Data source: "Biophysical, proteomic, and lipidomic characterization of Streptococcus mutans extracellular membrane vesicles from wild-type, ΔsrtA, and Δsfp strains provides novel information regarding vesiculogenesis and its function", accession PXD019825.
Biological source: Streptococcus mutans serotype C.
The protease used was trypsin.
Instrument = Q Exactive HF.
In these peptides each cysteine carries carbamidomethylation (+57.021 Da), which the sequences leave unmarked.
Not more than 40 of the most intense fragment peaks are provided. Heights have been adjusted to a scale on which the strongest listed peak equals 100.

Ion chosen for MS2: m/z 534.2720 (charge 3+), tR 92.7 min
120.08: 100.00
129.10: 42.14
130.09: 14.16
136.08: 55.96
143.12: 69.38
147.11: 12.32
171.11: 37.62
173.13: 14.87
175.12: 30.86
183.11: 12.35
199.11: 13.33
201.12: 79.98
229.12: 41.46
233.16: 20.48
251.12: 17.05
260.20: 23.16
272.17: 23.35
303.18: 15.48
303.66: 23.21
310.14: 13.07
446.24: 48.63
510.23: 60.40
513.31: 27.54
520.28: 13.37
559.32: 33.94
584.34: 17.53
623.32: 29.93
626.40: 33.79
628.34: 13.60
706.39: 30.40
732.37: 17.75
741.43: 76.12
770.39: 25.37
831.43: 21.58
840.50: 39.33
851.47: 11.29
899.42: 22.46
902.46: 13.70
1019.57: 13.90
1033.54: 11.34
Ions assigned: y1 +R 175.12, y4 +SM(ox)T 510.23, y5 +L 623.32, y6 +F 770.39, y7 +E 899.42, b2 +GL 171.11, b8 831.43, y4-CH4SO 446.24, y5-CH4SO 559.32, y6-CH4SO 706.39, y9-CH4SO 1033.54, a2 143.12, F immonium 120.08, Y immonium 136.08
Plausible peptides:
* GLIGYPTEFLSM(ox)TR	90%
Elemental formula: C72H113N17O22S
Theoretical neutral mass: 1599.7967 Da
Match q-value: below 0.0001
Species: Streptococcus mutans